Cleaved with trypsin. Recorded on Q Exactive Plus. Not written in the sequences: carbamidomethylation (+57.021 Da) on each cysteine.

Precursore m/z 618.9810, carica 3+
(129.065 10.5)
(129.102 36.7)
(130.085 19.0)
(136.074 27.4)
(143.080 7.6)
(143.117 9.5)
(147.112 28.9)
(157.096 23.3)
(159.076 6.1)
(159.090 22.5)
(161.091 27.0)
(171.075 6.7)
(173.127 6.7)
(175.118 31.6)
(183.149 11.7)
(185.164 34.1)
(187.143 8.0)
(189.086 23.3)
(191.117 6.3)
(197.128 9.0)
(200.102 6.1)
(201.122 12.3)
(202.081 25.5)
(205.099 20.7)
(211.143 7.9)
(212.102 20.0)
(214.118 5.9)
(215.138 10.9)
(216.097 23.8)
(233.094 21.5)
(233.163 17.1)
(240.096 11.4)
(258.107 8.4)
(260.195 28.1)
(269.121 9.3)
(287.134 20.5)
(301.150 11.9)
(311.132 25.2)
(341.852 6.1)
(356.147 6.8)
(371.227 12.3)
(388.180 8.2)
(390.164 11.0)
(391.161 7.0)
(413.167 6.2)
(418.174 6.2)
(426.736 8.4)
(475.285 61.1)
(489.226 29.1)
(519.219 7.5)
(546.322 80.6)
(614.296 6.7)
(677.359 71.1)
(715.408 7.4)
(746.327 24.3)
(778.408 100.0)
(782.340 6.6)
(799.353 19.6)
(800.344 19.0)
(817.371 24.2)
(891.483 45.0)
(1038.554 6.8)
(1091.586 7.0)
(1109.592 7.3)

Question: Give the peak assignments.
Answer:
y1-H2O	129.102
y1-NH3	130.085
y1	147.112
int AS	159.076
a2	161.091
b2-H2O	171.075
int LT-CO	187.143
b2	189.086
int LT-H2O	197.128
int QA	200.102
int SN	202.081
int TM-CO	205.099
int NV	214.118
int LT	215.138
int SQ	216.097
int TM	233.094
b3-H2O	258.107
y2	260.195
int ASQ-H2O	269.121
int ASQ	287.134
int SNV	301.150
y3-NH3	371.227
int SSNV	388.180
b4	390.164
int TMAS	391.161
int MASQ	418.174
y4	475.285
b5	489.226
y5	546.322
y6	677.359
b7	746.327
y7	778.408
b8-H2O	799.353
b8-NH3	800.344
b8	817.371
y8	891.483
y9	1038.554
y10-H2O	1091.586
y10	1109.592

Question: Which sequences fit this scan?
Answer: TSSNVEQAFLTMASQIK
ID confidence: secure

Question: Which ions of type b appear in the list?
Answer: b2, b4, b5, b7 and b8.

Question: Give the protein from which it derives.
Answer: Uncharacterized protein (PTTT1_LOCUS22837, A0A8J9S6A1), residues 109 to 125.

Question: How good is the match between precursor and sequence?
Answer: Computed m/z 618.9804, giving +1.0 ppm error.

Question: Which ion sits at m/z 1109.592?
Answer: m/z 1109.592 = y10; the last 10 residues (AFLTMASQIK), charge 1+.